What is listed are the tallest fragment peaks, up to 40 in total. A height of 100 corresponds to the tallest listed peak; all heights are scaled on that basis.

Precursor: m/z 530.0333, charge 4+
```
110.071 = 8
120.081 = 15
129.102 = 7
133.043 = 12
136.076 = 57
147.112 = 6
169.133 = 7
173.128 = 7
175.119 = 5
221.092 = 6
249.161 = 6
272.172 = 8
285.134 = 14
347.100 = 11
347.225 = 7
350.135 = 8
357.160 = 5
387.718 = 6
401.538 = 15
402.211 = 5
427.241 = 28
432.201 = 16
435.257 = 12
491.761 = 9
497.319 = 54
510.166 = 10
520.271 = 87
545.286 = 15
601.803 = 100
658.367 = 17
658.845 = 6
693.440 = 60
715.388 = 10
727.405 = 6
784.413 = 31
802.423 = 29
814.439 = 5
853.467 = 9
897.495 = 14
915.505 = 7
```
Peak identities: {"y1 +R": 175.119, "y2 +P": 272.172, "y4 +PK": 497.319, "y4^2": 249.161, "y6 +PV": 693.440, "y6^2": 347.225, "y7 +C(cam)": 853.467, "y7^2": 427.241, "y8^2 +E": 491.761, "y9^2 +G": 520.271, "y10^2 +Y": 601.803, "y10^3": 401.538, "b2 +FH": 285.134, "b3 +F": 432.201, "b4 +L": 545.286, "b5 +L": 658.367, "b6 +G": 715.388, "b7 +S": 802.423, "b8 +I": 915.505, "b7-H2O": 784.413, "b8-H2O": 897.495, "int YG": 221.092, "int GEC(cam)": 347.100, "int YGE": 350.135, "int C(cam)PV": 357.160, "int YGEC(cam)": 510.166, "imm(H)": 110.071, "imm(F)": 120.081, "imm(C(cam))": 133.043, "imm(Y)": 136.076}
Likeliest peptide: FHFLLGSIYGEC(cam)PVPKPR, probability 0.99
PTMs: carbamidomethylation on C12; Elemental formula: C100H149N25O24S; Calculated mass: 2116.0928 Da; Backbone bonds with an ion: 14 of 17; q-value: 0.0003; Specificity: one end was not made by the enzyme

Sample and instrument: Recorded for this sample: run type: standard; material: synthetic tryptic peptide pool. Spectra were acquired by HCD fragmentation; the instrument was Orbitrap Fusion ETD. These are synthetic peptides, not a digest.